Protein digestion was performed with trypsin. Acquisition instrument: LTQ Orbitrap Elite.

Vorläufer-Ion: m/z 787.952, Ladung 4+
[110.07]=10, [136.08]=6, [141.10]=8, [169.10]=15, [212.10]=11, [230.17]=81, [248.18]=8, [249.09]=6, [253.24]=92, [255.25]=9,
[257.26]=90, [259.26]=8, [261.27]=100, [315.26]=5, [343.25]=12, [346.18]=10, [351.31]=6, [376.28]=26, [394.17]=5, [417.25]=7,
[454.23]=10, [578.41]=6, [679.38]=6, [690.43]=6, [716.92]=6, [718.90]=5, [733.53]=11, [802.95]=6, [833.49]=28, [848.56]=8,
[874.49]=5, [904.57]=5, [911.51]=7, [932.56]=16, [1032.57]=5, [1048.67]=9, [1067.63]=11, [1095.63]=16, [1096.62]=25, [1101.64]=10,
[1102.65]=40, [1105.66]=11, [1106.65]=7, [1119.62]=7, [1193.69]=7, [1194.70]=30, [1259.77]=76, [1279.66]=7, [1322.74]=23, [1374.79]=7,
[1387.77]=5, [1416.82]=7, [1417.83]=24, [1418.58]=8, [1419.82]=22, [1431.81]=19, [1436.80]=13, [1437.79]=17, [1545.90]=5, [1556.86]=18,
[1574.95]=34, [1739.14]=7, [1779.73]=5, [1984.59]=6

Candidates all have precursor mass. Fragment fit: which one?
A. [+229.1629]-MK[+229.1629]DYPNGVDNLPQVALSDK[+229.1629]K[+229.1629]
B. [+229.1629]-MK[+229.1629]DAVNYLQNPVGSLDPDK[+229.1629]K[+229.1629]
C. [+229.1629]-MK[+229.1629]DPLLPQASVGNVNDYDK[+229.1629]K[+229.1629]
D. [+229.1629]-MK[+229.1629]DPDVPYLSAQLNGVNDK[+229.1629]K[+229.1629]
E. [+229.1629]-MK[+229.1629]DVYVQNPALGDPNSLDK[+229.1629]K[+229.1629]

E

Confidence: 99%
Peak annotations:
imm. Y 136.08
intact tag 230.17
y1+ 376.28
b3++ 417.25
internal PALGD 454.23
y8-NH3++ 679.38
b8++ 718.90
y2+ 733.53
b10++ 802.95
b3+ 833.49
y3+ 848.56
b4+ 932.56
y5+ 1048.67
a5+ 1067.63
b5+ 1095.63
b6+ 1194.70
y7+ 1259.77
b7+ 1322.74
y8+ 1374.79
y9+ 1431.81
b8+ 1436.80